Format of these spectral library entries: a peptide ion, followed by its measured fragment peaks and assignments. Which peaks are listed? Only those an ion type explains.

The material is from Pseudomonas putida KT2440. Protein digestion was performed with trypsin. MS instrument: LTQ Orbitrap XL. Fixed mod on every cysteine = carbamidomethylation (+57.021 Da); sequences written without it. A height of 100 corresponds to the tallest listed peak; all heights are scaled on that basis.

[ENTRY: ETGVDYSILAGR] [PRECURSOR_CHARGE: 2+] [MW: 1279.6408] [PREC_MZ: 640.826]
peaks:
175.119  4 [y1]
203.102  14 [a2]
213.086  9 [b2-H2O]
231.097  3 [b2]
232.139  12 [y2]
251.103  7 [internal YS]
270.107  8 [b3-H2O]
272.123  8 [internal GVD]
288.118  12 [b3]
303.177  17 [y3]
369.175  14 [b4-H2O]
416.260  33 [y4]
484.201  16 [b5-H2O]
529.349  14 [y5]
616.376  62 [y6]
779.439  47 [y7]
894.463  100 [y8]
1050.548  39 [y10]
Est. probability: 99%

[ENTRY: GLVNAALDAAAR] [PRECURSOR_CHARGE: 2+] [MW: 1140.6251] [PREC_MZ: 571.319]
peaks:
86.097  55 [imm L/I]
143.117  58 [a2]
158.092  3 [y1-NH3]
171.112  57 [b2]
175.119  3 [y1]
186.087  6 [internal NA]
214.118  14 [internal VN]
270.181  13 [b3]
285.154  3 [internal VNA]
356.192  3 [internal VNAA]
388.230  44 [y4]
503.255  38 [y5]
616.338  56 [y6]
687.375  86 [y7]
758.412  44 [y8]
872.454  100 [y9]
971.517  12 [y10]
Est. probability: 99%